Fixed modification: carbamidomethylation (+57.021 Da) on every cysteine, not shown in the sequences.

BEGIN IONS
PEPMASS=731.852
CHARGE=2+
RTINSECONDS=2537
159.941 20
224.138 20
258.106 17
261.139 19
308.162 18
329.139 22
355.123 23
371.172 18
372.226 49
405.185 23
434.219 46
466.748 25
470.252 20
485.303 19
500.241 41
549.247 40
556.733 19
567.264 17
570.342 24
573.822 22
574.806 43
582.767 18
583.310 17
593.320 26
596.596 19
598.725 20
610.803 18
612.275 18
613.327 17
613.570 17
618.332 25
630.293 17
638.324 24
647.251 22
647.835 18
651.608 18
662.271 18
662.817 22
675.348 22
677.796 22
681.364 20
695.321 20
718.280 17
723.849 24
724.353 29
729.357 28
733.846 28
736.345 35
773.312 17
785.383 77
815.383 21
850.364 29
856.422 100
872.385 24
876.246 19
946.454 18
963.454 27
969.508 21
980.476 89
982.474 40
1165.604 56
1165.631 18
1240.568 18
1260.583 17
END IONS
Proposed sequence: not identified

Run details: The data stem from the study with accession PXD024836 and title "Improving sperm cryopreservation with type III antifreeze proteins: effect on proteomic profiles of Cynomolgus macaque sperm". Experimental condition: organism: Macaca fascicularis; material: sperm. The protein sample was treated with trypsin for digestion. The peptides were measured on timsTOF Pro.